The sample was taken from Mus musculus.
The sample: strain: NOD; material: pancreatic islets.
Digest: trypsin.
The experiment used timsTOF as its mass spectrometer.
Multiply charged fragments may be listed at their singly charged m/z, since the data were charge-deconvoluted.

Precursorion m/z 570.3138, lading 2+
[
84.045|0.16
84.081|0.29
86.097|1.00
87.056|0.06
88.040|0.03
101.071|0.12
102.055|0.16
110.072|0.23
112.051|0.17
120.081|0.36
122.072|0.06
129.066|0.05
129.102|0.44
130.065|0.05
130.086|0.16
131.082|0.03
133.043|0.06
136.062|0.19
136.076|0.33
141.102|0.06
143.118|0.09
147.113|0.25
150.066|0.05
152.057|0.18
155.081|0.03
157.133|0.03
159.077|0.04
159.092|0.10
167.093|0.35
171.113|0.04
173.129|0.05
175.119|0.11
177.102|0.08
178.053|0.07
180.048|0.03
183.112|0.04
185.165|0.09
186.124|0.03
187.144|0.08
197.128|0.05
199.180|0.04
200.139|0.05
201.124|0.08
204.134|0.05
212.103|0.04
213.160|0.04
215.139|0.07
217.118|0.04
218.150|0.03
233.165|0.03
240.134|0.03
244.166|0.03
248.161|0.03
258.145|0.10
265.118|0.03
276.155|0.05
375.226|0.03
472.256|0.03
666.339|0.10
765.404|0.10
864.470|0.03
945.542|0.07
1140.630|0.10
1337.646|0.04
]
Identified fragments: y1 at 147.113, y2 at 276.155, y3 at 375.226, y8 at 945.542, b5 at 666.339, b6 at 765.404, b7 at 864.470, y1-H2O at 129.102, y1-NH3 at 130.086, y2-H2O at 258.145, a1 at 167.093, internal-LV-CO at 185.165, internal-PN at 212.103, internal-LV at 213.160, internal-PNFL at 472.256, immonium E-H2O at 84.045, immonium K-NH3 at 84.081, immonium L/I at 86.097, immonium N at 87.056, immonium E at 102.055, immonium H at 110.072, immonium F at 120.081
Possible identities:
1. (cam)-HPNFLVVEK: 0.80
2. H(cam)PNFLVVEK: 0.10
From protein: V-type proton ATPase subunit F (Atp6v1f, Q9D1K2)
Organism: Mus musculus